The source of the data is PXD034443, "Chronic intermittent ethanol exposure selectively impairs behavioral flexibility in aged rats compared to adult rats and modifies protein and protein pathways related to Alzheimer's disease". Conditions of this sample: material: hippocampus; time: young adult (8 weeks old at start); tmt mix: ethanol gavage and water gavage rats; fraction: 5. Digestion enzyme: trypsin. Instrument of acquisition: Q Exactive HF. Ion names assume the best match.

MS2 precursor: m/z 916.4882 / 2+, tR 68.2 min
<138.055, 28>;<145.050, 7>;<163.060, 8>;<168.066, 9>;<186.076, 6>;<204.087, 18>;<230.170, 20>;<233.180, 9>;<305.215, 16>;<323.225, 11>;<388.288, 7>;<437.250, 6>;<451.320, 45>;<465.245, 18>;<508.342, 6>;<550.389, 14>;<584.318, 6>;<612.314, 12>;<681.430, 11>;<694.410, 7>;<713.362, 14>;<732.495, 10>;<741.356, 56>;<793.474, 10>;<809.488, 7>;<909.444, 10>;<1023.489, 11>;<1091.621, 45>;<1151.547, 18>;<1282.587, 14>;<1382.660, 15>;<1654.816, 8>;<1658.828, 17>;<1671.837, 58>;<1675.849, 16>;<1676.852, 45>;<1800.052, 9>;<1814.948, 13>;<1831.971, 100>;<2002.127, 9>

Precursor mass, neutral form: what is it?
Mass (neutral) 1830.962 Da, computed as (m/z − 1.00728) × 2.

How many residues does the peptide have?
10 residues.

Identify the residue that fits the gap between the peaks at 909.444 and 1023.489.
The two peaks differ by 114.045; this matches asparagine (N), residue mass 114.043.

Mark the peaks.
- y1, 451.32
- y2, 550.39
- y3, 681.43
- y4, 809.49
- y7, 1091.62
- b1, 465.25
- b2, 612.31
- b3, 741.36
- b5, 909.44
- b6, 1023.49
- b7, 1151.55
- b8, 1282.59
- a1, 437.25
- a2, 584.32
- a3, 713.36
- prec, 1831.97
- whole tag, 305.22

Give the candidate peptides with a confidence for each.
(tmtpro)-C(cam)FEPANQMVK(tmtpro) (near certain)

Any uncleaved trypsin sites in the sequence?
There are none.

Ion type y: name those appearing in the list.
y1, y2, y3, y4 and y7.